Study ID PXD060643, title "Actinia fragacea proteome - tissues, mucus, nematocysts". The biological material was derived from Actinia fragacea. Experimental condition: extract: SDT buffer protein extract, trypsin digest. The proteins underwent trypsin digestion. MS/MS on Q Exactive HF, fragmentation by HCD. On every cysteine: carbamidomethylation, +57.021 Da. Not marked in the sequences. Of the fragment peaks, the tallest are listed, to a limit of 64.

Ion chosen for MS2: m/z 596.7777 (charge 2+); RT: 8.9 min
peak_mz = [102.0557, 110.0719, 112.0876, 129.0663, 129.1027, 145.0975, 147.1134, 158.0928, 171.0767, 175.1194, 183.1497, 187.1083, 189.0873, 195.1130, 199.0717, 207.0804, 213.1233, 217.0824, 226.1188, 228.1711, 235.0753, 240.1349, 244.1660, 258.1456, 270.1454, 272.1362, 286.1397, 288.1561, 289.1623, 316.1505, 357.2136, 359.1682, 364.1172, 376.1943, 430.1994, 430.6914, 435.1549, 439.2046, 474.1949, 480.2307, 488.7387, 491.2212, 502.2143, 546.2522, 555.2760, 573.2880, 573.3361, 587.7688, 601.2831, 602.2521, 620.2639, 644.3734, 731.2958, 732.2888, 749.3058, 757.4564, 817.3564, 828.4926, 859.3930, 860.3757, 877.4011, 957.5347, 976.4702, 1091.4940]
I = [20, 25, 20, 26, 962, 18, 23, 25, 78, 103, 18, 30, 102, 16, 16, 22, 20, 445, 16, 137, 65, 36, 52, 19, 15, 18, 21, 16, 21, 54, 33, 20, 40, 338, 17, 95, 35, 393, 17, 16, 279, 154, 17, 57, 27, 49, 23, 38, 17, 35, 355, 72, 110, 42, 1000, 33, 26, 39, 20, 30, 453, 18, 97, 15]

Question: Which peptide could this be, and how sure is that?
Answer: TDVKEEDSNR, 99%

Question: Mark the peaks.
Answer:
E immonium 102.0557
R-NH3 immonium 112.0876
y1-NH3 158.0928
y1 175.1194
a2 189.0873
b2-H2O 199.0717
b2 217.0824
int. VK 228.1711
int. KE-H2O 240.1349
int. KE 258.1456
y2-NH3 272.1362
a3 288.1561
y2 289.1623
b3 316.1505
int. VKE 357.2136
y3-NH3 359.1682
y3 376.1943
y7-H2O²⁺ 430.1994
y7-NH3²⁺ 430.6914
y7²⁺ 439.2046
y4-NH3 474.1949
y8-NH3²⁺ 480.2307
y8²⁺ 488.7387
y4 491.2212
int. KEED 502.2143
y9²⁺ 546.2522
b5-H2O 555.2760
b5 573.2880
prec-H2O²⁺ 587.7688
y5-H2O 602.2521
y5 620.2639
y6-H2O 731.2958
y6 749.3058
b7 817.3564
y7-H2O 859.3930
y7-NH3 860.3757
y7 877.4011
y8 976.4702
y9 1091.4940

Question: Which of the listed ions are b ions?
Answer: b2, b3, b5 and b7.

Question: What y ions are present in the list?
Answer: y1, y2, y3, y4, y5, y6, y7, y8 and y9.

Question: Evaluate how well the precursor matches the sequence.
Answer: Calc. m/z 596.7757, error +3.4 ppm.

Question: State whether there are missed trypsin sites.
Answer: 1, located after K4.